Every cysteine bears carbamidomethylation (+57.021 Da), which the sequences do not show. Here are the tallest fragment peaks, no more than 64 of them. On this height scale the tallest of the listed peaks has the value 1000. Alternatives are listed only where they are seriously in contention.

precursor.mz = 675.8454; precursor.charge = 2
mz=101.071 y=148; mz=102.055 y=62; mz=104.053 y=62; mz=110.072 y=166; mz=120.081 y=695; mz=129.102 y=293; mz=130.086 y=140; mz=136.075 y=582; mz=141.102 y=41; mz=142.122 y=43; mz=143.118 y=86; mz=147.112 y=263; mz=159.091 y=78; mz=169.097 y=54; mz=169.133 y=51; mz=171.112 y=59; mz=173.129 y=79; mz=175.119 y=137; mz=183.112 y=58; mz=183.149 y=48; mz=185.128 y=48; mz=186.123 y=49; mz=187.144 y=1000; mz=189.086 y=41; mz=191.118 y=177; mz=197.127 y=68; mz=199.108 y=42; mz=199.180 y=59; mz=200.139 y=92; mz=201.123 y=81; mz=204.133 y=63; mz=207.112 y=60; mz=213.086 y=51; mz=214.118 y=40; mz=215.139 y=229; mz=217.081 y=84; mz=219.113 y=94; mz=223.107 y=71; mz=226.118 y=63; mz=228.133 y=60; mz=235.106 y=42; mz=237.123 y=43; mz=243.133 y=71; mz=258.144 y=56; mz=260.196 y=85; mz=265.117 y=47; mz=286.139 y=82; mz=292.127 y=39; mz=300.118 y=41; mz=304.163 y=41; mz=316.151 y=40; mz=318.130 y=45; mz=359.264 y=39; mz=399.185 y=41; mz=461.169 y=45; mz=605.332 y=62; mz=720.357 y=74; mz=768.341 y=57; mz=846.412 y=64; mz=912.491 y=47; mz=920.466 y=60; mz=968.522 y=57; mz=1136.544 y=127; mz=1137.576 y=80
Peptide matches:
1. TISETVDMDVLK	0.99
Modifications: none | Chemical formula: C57H99N13O22S | Calculated monoisotopic mass: 1349.6748 Da | Error: +1.0 ppm | Cleavages seen: 7 of 11 | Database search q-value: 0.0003
Labelled peaks: 187.14 a2+; 129.10 y1-H2O+; 147.11 y1+; 215.14 b2+; 130.09 y1-NH3+; 1136.54 y10+; 260.20 y2+; 720.36 y6+; 197.13 b2-H2O+; 104.05 imm M; 102.06 imm E; 605.33 y5+; 920.47 y8+; 461.17 internal VDMD; 318.13 internal SET; 300.12 internal SET-H2O; 316.15 internal TVD; 359.26 y3+

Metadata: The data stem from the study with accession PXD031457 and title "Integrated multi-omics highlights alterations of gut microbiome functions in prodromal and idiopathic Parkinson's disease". Sample details: organism: human gut metagenome; material: feces. The digest was prepared with trypsin. The data come from Q Exactive HF.